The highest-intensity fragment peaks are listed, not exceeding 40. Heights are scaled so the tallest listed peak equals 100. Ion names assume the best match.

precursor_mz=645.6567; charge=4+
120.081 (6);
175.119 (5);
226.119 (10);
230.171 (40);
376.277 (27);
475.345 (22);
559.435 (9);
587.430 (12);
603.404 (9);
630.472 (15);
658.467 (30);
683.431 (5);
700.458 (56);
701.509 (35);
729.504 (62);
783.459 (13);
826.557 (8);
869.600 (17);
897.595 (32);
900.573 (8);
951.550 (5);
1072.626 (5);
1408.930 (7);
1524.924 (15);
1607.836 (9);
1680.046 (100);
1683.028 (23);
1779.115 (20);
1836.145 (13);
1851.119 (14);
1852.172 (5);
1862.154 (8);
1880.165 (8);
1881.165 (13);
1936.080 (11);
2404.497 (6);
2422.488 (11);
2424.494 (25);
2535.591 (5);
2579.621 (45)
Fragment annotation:
y1 +K[TMT6plex]: 376.277
y2 +V: 475.345
y3 +Q: 603.404
y4 +P: 700.458
y6 +VT: 900.573
y8 +GD: 1072.626
y12: 1683.028
y14 +PA: 1851.119
b1 +[TMT6plex]-K[TMT6plex]: 587.430
b2 +A: 658.467
b3 +A: 729.504
b4 +P: 826.557
b5 +A: 897.595
b8 +PGK[TMT6plex]: 1408.930
b11 +VGD: 1680.046
b12 +V: 1779.115
b13 +T: 1880.165
y4-NH3: 683.431
b13-H2O: 1862.154
a1: 559.435
a2: 630.472
a3: 701.509
a5: 869.600
a13: 1852.172
precursor: 2579.621
int. PQ: 226.119
int. PGK[TMT6plex]VGD: 783.459
whole tag: 230.171
b13 iso1: 1881.165
Potential peptides:
* [TMT6plex]-K[TMT6plex]AAPAPGK[TMT6plex]VGDVTPQVK[TMT6plex] | 99%
Calculated mass: 2578.5982 Da; Precursor error: -0.2 ppm; Backbone bonds with an ion: 13 of 16; Protein's organism: Homo sapiens

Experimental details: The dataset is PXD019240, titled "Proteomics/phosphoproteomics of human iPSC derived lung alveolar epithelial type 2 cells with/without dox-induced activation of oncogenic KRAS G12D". Sample organism: Homo sapiens. The sample: strain: iPSC line with NKX2-1 GFP and SFTPC tdTomato reporters; material: iPSC-derived alveolar epithelial type 2 cells; genotype: doxycycline-inducible KRAS G12D in AAVS1; extract: whole proteome; tmt mix: doxycycline vs vehicle. Protease: trypsin. The measurements were made on Q Exactive HF-X. The peak lists were processed by MaxQuant, which moves fragments of known charge to their 1+ m/z.